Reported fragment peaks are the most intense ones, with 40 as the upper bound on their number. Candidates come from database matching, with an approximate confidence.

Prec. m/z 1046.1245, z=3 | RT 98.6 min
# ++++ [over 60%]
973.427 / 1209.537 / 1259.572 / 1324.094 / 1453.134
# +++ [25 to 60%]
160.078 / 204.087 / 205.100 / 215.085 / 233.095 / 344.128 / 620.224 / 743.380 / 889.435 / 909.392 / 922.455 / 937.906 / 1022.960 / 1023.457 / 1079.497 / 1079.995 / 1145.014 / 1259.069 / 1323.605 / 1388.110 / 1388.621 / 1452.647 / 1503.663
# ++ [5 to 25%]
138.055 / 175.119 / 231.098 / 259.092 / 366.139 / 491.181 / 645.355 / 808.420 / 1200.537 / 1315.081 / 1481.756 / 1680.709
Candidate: MTEEEVEMLVAGHEDSN[Ammonia-loss]GC[Carbamidomethyl]INYEELVR [likely, 65%]
Marked peaks: 175.119: y1, 645.355: y5, 808.420: y6, 922.455: y7, 1680.709: y14, 909.392: y15^2, 937.906: y16^2, 973.427: y17^2, 1022.960: y18^2, 1079.497: y19^2, 1145.014: y20^2, 1209.537: y21^2, 1259.069: y22^2, 1323.605: y23^2, 1388.110: y24^2, 1452.647: y25^2, 233.095: b2, 491.181: b4, 620.224: b5, 1200.537: y21-18^2, 1315.081: y23-17^2, 215.085: b2-18, 344.128: b3-18, 205.100: a2, 231.098: internal TE, 259.092: internal EE, 1023.457: y18^2 isotope, 1079.995: y19^2 isotope, 1259.572: y22^2 isotope, 1388.621: y24^2 isotope

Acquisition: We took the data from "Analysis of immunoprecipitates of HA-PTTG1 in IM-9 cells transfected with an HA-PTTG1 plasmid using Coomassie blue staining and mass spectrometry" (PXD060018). This sample is of Homo sapiens origin. Sample conditions: strain: IM-9; material: cells; genotype: overexpression of HA-PTTG1; treatment: anti-HA immunoprecipitation (bait HA-PTTG1); extract: anti-HA agarose immunoprecipitate, SDS-PAGE gel bands. The sample was digested using trypsin. Measured on LTQ Orbitrap (HCD).